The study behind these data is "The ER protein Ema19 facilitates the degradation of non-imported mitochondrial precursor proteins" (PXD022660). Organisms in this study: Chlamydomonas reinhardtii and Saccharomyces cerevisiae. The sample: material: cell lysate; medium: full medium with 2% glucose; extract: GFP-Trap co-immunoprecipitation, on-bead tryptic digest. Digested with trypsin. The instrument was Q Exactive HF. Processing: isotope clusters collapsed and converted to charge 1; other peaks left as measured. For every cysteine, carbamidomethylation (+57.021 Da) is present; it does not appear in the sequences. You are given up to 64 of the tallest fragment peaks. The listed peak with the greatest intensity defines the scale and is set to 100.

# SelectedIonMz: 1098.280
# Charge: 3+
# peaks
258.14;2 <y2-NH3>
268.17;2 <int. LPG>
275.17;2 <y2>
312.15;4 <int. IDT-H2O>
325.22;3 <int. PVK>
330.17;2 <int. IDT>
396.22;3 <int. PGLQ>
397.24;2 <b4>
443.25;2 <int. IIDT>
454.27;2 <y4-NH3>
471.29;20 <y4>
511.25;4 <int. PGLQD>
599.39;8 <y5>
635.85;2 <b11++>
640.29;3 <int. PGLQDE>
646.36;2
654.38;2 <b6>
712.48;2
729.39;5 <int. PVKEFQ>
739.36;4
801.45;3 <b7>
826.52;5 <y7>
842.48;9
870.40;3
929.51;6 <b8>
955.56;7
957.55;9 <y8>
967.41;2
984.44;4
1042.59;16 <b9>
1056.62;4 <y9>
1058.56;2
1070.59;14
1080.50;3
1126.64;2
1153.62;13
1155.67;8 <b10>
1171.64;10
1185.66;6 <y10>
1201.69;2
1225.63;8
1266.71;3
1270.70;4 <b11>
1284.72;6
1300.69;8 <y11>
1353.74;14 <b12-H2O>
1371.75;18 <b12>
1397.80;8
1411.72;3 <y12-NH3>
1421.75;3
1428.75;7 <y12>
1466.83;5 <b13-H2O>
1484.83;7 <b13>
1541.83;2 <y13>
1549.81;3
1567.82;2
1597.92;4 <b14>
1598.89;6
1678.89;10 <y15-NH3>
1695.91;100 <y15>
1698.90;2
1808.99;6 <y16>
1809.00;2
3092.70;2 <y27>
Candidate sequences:
1. SLPVKEFQIIDTLLPGLQDEVMNIKPVQK, high, 99%
Mods: none
Formula: C150H250N36O44S
Calculated mass: 3291.8152 Da
Bond coverage: 21 of 28
Order taken from the database: S1-L2, P3-V4, K5-E6, P15-G16, N23-I24, P26-V27, Q28-K29